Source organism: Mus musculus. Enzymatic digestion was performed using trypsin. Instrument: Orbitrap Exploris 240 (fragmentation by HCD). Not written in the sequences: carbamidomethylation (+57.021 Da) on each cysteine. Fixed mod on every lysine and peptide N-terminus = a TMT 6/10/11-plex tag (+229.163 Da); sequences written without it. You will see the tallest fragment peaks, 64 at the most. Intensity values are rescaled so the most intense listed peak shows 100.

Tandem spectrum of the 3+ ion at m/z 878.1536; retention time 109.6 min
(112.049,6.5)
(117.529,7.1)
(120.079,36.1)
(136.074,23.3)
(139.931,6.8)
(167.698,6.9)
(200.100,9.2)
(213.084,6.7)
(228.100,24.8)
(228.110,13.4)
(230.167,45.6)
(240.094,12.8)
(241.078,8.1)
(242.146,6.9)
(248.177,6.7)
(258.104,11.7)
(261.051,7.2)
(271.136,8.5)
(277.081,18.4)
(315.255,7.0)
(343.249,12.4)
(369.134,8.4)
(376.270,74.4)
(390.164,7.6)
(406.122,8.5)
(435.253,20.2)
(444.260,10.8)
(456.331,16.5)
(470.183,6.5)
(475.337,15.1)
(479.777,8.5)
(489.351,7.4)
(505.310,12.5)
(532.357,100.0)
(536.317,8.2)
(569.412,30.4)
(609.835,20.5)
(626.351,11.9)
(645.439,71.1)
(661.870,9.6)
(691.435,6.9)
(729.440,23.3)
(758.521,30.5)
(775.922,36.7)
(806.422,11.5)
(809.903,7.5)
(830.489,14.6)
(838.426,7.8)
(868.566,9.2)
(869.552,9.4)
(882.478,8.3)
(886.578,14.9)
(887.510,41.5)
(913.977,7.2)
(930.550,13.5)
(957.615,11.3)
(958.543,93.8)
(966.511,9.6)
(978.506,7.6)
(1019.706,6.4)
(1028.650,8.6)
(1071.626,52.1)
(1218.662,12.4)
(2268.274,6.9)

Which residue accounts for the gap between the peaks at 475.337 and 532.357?
The gap equals 57.020 and corresponds to glycine (G), which has a residue mass of 57.021.

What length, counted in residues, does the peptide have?
The peptide is 20 residues long.

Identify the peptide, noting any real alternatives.
#1 ILLCTGAIM[+15.9949]EEQAAQLLGVK (confidence 99%)

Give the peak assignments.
{"y1+": 376.270, "y2+": 475.337, "y3+": 532.357, "y4+": 645.439, "y5+": 758.521, "y6+": 886.578, "y7+": 957.615, "y8+": 1028.650, "b1+": 343.249, "b2+": 456.331, "b3+": 569.412, "b4+": 729.440, "b5+": 830.489, "b6+": 887.510, "b7+": 958.543, "b8+": 1071.626, "b9+": 1218.662, "y6-NH3+": 869.552, "a1+": 315.255, "a7+": 930.550, "int(QA)": 200.100, "int(EQ-H2O)": 240.094, "int(QL)": 242.146, "int(EQ)": 258.104, "int(QAA)": 271.136, "int(M[+15.9949]E)": 277.081, "int(IM[+15.9949]E)": 390.164, "int(M[+15.9949]EE)": 406.122, "cleaved tag": 230.167}

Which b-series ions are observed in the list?
b1, b2, b3, b4, b5, b6, b7, b8 and b9.

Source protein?
EEF1A lysine methyltransferase 1 (Eef1akmt1, Q9CY45), residues 165 to 184.

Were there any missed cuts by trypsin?
It has none.